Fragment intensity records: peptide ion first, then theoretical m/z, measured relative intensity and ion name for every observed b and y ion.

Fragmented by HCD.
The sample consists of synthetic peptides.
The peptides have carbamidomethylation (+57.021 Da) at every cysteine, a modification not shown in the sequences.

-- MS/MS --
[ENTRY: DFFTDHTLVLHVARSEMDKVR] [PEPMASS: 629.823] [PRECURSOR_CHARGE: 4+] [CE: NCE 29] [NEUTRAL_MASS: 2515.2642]
# Peak m/z	Intensity	Annotation
752.064	10000	y19+++
703.041	5000	y18+++
664.349	3601	y11++
263.103	3101	b2
595.819	2100	y10++
669.358	1801	y17+++
720.891	1700	y12++
631.016	1600	y16+++
770.425	1100	y13++
877.491	1100	y15++
443.235	900	y11+++
480.930	800	y12+++
546.285	700	y9++
402.282	500	y3
513.952	400	y13+++
1076.505	400	b9
1189.589	400	b10
410.171	300	b3
623.648	300	b16+++
826.967	300	y14++

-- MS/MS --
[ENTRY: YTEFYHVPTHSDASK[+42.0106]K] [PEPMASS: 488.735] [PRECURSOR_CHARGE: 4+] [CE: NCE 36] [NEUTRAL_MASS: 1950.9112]
# Peak m/z	Intensity	Annotation
1012.506	10000	y9
677.346	8799	y6
506.757	5298	y9++
407.706	4399	y7++
475.287	4399	y4
590.314	3501	y5
147.113	3000	y1
317.218	2800	y2
814.405	2600	y7
404.250	2300	y3
556.291	1801	y10++
915.453	1700	y8
416.883	1600	y11+++
265.118	1300	b2
458.230	1100	y8++
471.237	1000	y12+++
1111.574	1000	y10
624.820	900	y11++
520.260	800	y13+++
779.886	800	y13++
706.352	700	y12++
563.274	300	y14+++
596.957	300	y15+++
394.161	200	b3
541.229	200	b4
159.113	100	y2++

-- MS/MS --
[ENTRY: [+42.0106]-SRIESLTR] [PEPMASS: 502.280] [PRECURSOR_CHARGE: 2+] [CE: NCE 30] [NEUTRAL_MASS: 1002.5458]
# Peak m/z	Intensity	Annotation
175.119	10000	y1
476.283	5898	y4
829.441	4500	b7
718.409	4299	y6
605.325	3899	y5
728.394	3401	b6
528.278	3301	b4
286.151	2200	b2
615.310	1700	b5
276.167	1400	y2
389.251	700	y3
399.235	600	b3

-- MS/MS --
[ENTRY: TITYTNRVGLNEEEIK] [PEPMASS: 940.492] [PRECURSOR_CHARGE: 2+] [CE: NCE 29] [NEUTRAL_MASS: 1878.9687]
# Peak m/z	Intensity	Annotation
1620.786	10000	b14
931.473	8599	y8
833.426	7500	y14++
260.197	6802	y2
215.139	5698	b2
147.113	5298	y1
949.510	3601	b8
1491.744	3401	b13
850.442	3000	b7
1362.701	2800	b12
1733.870	2700	b15
518.282	2600	y4
1665.844	2500	y14
316.187	2400	b3
810.897	2300	b14++
389.239	2100	y3
1119.616	2000	b10
1401.733	2000	y12
782.902	1600	y13++
1233.659	1600	b11
761.368	1400	y6
1030.542	1400	y9
1564.797	1400	y13
1300.686	1100	y11
681.854	1000	b12++
647.325	900	y5
889.968	900	y15++
1006.532	900	b9
746.376	800	b13++
874.452	700	y7
1186.643	600	y10
701.370	500	y12++
650.846	300	y11++

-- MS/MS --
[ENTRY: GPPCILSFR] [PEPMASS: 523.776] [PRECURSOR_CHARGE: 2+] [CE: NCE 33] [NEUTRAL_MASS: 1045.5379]
# Peak m/z	Intensity	Annotation
892.471	10000	y7
155.081	2500	b2
495.266	1500	y8++
795.418	1500	y6
446.739	1100	y7++
522.303	1100	y4
635.388	900	y5
409.219	700	y3
175.119	400	y1
252.134	200	b3
412.165	200	b4
525.249	200	b5
322.187	100	y2
638.333	100	b6

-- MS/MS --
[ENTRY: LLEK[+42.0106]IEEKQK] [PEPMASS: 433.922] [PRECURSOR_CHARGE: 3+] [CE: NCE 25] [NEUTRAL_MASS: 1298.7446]
# Peak m/z	Intensity	Annotation
537.295	10000	y8++
593.838	8501	y9++
472.774	1500	y7++
227.175	1200	b2
774.436	1100	y6
661.352	900	y5
532.309	500	y4
403.266	300	y3
147.113	200	y1
275.171	200	y2
526.324	200	b4
944.541	200	y7

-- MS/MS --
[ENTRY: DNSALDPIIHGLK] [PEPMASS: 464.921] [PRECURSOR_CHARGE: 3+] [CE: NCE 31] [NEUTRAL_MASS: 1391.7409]
# Peak m/z	Intensity	Annotation
389.253	10000	y7++
777.498	7798	y7
567.361	5098	y5
454.277	3000	y4
230.077	2800	b2
892.525	2800	y8
680.445	1801	y6
317.218	1700	y3
446.766	1700	y8++
147.113	1400	y1
503.308	700	y9++
1005.609	700	y9
317.109	600	b3
260.197	500	y2
227.642	300	y4++
582.343	300	y11++
284.184	200	y5++
538.827	200	y10++

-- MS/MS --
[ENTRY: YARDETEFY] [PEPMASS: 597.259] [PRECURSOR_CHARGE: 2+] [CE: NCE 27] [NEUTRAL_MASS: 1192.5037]
# Peak m/z	Intensity	Annotation
865.369	10000	b7
182.081	6802	y1
329.150	4700	y2
1012.437	4099	b8
736.326	1000	b6
433.188	900	b7++
635.278	700	b5
506.722	300	b8++
368.667	200	b6++
391.209	200	b3
506.236	200	b4
959.411	200	y7
235.108	100	b2
1030.448	100	y8

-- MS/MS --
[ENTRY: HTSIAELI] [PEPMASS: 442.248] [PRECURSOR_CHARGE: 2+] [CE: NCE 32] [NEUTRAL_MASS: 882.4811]
# Peak m/z	Intensity	Annotation
639.310	10000	b6
132.102	6201	y1
510.267	3701	b5
239.114	3401	b2
245.186	2500	y2
439.230	1899	b4
752.394	1300	b7
326.146	1000	b3
255.637	400	b5++

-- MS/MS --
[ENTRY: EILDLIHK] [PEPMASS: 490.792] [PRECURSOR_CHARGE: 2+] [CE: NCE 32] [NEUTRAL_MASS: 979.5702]
# Peak m/z	Intensity	Annotation
738.451	10000	y6
625.367	8901	y5
284.172	8301	y2
510.340	3701	y4
369.729	2700	y6++
243.134	2200	b2
397.256	2200	y3
147.113	1300	y1
313.187	500	y5++
426.271	300	y7++
471.245	300	b4
584.329	200	b5
834.472	200	b7
851.535	200	y7

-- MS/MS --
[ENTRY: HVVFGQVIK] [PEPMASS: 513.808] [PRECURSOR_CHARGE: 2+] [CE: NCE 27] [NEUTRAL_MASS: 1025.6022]
# Peak m/z	Intensity	Annotation
790.482	10000	y7
237.135	9800	b2
767.420	2500	b7
889.551	2500	y8
691.414	2000	y6
668.352	1801	b6
147.113	1700	y1
260.197	1400	y2
336.203	1400	b3
544.345	800	y5
880.504	800	b8
334.679	500	b6++
384.214	500	b7++
359.265	400	y3
483.271	400	b4
540.293	200	b5

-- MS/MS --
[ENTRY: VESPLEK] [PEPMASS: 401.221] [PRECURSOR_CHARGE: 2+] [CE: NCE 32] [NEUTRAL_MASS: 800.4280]
# Peak m/z	Intensity	Annotation
573.324	10000	y5
486.292	6099	y4
702.367	5200	y6
229.118	5098	b2
276.155	3799	y2
147.113	1300	y1
389.239	1300	y3
243.650	700	y4++
316.150	300	b3
287.166	100	y5++